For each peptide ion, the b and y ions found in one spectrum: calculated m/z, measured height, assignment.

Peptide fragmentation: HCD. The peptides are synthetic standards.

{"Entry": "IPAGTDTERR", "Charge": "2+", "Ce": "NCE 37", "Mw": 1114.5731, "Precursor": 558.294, "mz": [175.119,211.144,282.181,331.220,453.225,501.752,561.310,777.385,834.406,905.444,941.469], "intensity": [24.0,6.3,3.2,6.2,6.5,100.0,9.2,3.5,3.6,7.8,4.1], "assignment": ["y1","b2","b3","y2","y8 2+","y9 2+","y4","y6","y7","y8","b9"]}

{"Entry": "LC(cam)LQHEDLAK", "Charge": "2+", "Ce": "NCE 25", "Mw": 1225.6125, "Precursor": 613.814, "mz": [147.113,218.150,274.122,331.234,356.685,387.206,420.714,446.261,448.700,477.256,505.242,515.265,540.761,557.271,575.304,652.324,712.362,781.366,840.421,896.393,953.505,1009.477,1080.514,1113.536], "intensity": [36.6,20.3,71.4,34.8,2.2,16.4,1.6,13.2,4.0,29.9,3.6,10.5,2.7,100.0,15.3,11.2,51.9,9.5,34.0,40.5,91.2,21.6,46.2,4.8], "assignment": ["y1","y2","b2","y3","y6 2+","b3","y7 2+","y4","b7 2+","y8 2+","b8 2+","b4","b9 2+","y9 2+","y5","b5","y6","b6","y7","b7","y8","b8","b9","y9"]}

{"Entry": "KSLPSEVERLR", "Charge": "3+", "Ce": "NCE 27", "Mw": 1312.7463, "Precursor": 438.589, "mz": [175.119,216.134,222.656,288.203,336.711,444.304,444.749,493.275,549.817,593.333,642.346,888.490,985.543], "intensity": [3.9,0.8,0.9,0.6,2.9,1.2,1.2,52.4,22.9,100.0,0.9,0.9,1.6], "assignment": ["y1","b2","y3 2+","y2","y5 2+","y3","y7 2+","y8 2+","y9 2+","y10 2+","b6","y7","y8"]}

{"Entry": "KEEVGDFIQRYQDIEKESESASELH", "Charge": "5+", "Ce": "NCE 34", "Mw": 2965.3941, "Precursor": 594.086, "mz": [156.077,258.145,269.161,387.187,398.203,485.235,486.256,543.277,556.273,558.762,643.305,658.304,660.334,683.656,721.350,737.339,804.886,805.373,861.428,925.950,988.422,1046.515], "intensity": [100.0,8.6,18.2,7.1,3.4,19.3,9.2,5.0,5.8,2.1,6.3,21.1,2.5,12.3,7.0,3.4,7.4,25.3,3.1,6.1,3.4,2.6], "assignment": ["y1","b2","y2","b3","y3","y4","b4","b5","y5","y10 2+","y6","b6","b16 3+","y17 3+","y18 3+","y13 2+","b13 2+","b7","b14 2+","b15 2+","y9","b9"]}

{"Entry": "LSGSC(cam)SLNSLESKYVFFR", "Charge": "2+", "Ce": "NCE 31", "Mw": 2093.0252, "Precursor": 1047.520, "mz": [175.119,201.123,258.145,322.187,345.177,469.256,505.208,568.324,592.240,638.340,695.362,705.324,731.388,751.904,795.420,819.367,859.482,875.435,906.399,918.951,946.515,990.978,1019.483,1075.557,1148.525,1188.641,1235.557,1275.673,1363.652,1389.716,1502.800,1526.716,1589.832,1625.784,1749.863], "intensity": [43.6,19.1,6.1,38.1,13.9,100.0,15.6,63.7,12.8,2.2,10.4,12.7,80.6,11.0,17.7,18.3,31.5,25.0,12.7,17.8,96.6,48.4,7.7,92.0,7.1,55.4,2.2,82.0,3.4,96.3,23.8,7.2,20.0,6.0,2.9], "assignment": ["y1","b2","b3","y2","b4","y3","b5","y4","b6","y10 2+","y11 2+","b7","y5","y12 2+","y13 2+","b8","y6","y14 2+","b9","y15 2+","y7","y17 2+","b10","y8","b11","y9","b12","y10","b13","y11","y12","b14","y13","b15","y14"]}

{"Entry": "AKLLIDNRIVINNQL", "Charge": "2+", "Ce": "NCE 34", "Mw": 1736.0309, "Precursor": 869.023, "mz": [132.102,200.139,260.160,313.223,374.203,426.307,462.785,519.327,568.861,601.330,682.425,739.446,924.562,1037.647,1083.627,1136.715,1198.654,1249.799,1311.738,1363.842,1424.822,1477.885,1537.906], "intensity": [8.8,100.0,18.3,63.2,12.8,47.5,15.6,16.1,16.1,11.0,13.7,15.0,32.7,18.7,63.9,66.7,73.0,41.5,81.4,25.8,71.7,27.3,59.5], "assignment": ["y1","b2","y2","b3","y3","b4","b8 2+","b9 2+","b10 2+","y5","b12 2+","b13 2+","b8","b9","y9","b10","y10","b11","y11","b12","y12","b13","y13"]}

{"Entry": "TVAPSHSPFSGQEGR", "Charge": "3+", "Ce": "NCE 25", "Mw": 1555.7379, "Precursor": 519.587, "mz": [175.119,201.123,232.140,245.124,272.160,273.635,317.151,340.672,361.183,439.212,482.728,489.242,506.248,546.263,551.257,593.304,594.773,633.295,643.300,678.818,680.336,728.352,780.363,877.416,924.457,964.448,1011.489,1101.507,1188.539], "intensity": [0.1,20.6,1.1,0.1,4.5,0.1,0.5,0.5,0.7,1.6,0.6,0.8,0.1,2.1,2.9,0.1,2.4,3.3,27.5,100.0,1.1,2.4,0.6,6.0,0.4,2.5,0.1,0.1,0.4], "assignment": ["y1","b2","y2","y4 2+","b3","y5 2+","y6 2+","b7 2+","y3","y8 2+","y9 2+","y4","b10 2+","y5","y10 2+","b6","y11 2+","y6","y12 2+","y13 2+","b7","y14 2+","y7","y8","b9","y9","b10","y10","y11"]}

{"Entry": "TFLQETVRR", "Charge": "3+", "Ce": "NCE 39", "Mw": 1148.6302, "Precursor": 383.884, "mz": [175.119,249.123,266.172,330.693,394.722,451.264,490.266,524.799,531.336,660.379], "intensity": [100.0,6.4,15.5,7.9,39.6,75.0,5.0,13.5,5.3,11.4], "assignment": ["y1","b2","y4 2+","y5 2+","y6 2+","y7 2+","b4","y8 2+","y4","y5"]}

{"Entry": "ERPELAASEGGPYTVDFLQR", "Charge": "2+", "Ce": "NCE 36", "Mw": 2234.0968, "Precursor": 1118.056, "mz": [175.119,286.151,303.178,416.262,512.246,563.330,597.791,625.330,678.357,696.367,767.405,777.425,854.437,878.473,983.479,1040.501,1053.534,1097.522,1138.589,1195.611,1252.632,1357.638,1381.675,1468.707,1539.744,1610.781,1672.781,1723.865,1949.960], "intensity": [37.0,41.0,6.8,3.6,13.6,100.0,2.6,5.5,9.8,7.0,7.4,3.2,3.6,4.3,13.3,6.3,14.0,17.8,2.5,4.4,21.4,3.9,3.1,8.0,9.8,10.5,27.2,5.0,7.8], "assignment": ["y1","b2","y2","y3","b4","y4","b12 2+","b5","y5","b6","b7","y6","b8","y7","b9","b10","y19 2+","b11","y9","y10","y11","b13","y12","y13","y14","y15","b16","y16","y18"]}